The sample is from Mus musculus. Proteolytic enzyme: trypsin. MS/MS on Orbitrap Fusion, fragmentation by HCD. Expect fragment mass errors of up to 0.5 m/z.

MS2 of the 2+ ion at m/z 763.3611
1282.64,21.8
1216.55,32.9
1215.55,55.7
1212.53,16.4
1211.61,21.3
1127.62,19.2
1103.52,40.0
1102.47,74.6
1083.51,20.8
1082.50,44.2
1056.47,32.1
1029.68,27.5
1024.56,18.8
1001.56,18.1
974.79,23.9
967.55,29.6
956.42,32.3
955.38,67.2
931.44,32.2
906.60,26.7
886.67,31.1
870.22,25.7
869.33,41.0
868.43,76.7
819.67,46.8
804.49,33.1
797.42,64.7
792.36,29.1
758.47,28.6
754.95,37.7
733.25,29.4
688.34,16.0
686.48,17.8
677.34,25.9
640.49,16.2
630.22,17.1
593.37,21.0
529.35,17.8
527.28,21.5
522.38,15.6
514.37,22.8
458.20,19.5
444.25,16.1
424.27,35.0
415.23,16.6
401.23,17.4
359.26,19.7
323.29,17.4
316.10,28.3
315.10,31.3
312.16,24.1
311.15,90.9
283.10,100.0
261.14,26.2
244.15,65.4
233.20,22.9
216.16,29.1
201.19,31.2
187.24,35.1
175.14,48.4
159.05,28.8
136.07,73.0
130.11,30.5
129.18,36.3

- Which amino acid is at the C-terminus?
  Arginine [R].

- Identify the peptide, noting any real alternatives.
  GWAEDVAGM[Oxidation]AYALR 0.99

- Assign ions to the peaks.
  136.07 [immonium Y], 159.05 [immonium W], 175.14 [y1+], 216.16 [a2+], 244.15 [b2+], 315.10 [b3+], 359.26 [y3+], 444.25 [b4+], 522.38 [y4+], 593.37 [y5+], 630.22 [a6+], 797.42 [y7+], 868.43 [y8+], 869.33 [y8+ isotope], 967.55 [y9+], 1082.50 [y10+], 1083.51 [y10+ isotope], 1211.61 [y11+], 1212.53 [y11+ isotope], 1282.64 [y12+]

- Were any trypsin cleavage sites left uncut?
  Missed sites: 0.

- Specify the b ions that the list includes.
  b2, b3 and b4.

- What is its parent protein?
  Catenin delta-2 (Ctnnd2, O35927), residues 877 to 890.